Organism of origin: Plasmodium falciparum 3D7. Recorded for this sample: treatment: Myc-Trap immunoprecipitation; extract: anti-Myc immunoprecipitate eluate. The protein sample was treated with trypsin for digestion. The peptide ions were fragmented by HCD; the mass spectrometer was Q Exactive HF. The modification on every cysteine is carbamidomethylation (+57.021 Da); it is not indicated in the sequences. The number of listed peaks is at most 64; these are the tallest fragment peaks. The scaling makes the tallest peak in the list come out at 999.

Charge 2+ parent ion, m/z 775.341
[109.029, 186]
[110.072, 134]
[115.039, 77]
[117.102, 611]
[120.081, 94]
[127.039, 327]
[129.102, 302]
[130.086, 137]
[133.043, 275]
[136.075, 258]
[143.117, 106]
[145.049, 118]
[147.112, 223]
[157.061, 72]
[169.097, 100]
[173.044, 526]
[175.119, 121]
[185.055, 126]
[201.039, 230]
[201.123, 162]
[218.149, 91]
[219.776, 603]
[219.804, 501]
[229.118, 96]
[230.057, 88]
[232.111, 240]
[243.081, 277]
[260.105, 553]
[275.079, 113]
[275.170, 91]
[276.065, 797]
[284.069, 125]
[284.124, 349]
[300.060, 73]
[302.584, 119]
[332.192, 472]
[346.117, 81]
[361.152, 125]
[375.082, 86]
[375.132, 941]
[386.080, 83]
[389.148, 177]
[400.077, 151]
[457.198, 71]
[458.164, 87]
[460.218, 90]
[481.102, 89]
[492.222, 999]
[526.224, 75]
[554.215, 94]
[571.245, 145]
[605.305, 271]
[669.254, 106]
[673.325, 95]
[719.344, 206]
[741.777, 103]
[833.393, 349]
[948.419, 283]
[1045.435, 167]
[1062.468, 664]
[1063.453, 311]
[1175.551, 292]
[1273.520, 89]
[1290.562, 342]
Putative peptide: VCDINDNNICGGAK (99%)
Mods: only the fixed ones
Theoretical neutral mass: 1548.6661 Da
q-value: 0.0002
Protein: Serine/threonine-protein phosphatase (PF3D7_1018200, C6S3C9)
Location: 304-317
Species: Plasmodium falciparum
Measured neutral mass: 1548.667 Da
Stretches of unproven order: V1-C2
Fragment ions: 129.102 y1-18, 130.086 y1-17, 133.043 immonium C(cam), 147.112 y1, 201.123 y2-17, 218.149 y2, 229.118 int DI, 232.111 a2, 260.105 b2, 275.079 int CGG, 275.170 y3, 276.065 int CD, 332.192 y4, 346.117 int CGGA, 375.132 b3, 389.148 int CDI, 458.164 int NDNN, 492.222 y5, 605.305 y6, 719.344 y7, 833.393 y8, 948.419 y9, 1045.435 y10-17, 1062.468 y10, 1175.551 y11, 1290.562 y12